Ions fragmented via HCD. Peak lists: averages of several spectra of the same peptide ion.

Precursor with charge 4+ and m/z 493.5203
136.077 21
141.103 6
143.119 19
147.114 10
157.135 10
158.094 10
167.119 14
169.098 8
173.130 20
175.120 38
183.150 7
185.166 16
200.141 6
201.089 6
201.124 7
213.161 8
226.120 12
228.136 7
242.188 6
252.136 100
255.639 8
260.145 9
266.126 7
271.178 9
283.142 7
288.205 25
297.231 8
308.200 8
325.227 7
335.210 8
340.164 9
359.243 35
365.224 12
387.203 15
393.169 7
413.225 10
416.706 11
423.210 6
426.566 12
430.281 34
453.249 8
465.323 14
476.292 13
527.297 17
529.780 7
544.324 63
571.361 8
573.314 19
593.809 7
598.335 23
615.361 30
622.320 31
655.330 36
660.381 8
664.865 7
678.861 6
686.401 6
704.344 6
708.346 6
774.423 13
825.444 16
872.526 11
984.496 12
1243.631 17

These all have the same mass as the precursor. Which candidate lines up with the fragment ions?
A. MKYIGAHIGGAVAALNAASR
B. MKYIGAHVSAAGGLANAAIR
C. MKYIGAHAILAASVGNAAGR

B

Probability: 0.99
Fragment matches: y5 544.324, y1 175.120, y3 359.243, y4 430.281, b13^2 622.320, y6 615.361, y2 288.205, y6-NH3 598.335, imm Y 136.077, y5-NH3 527.297, b13 1243.631, y1-NH3 158.094, b2 260.145, y2-NH3 271.178, internal-GAH 266.126, b10^2 529.780, internal-GGL 228.136, b12^2 593.809, b14^2 678.861, b3 423.210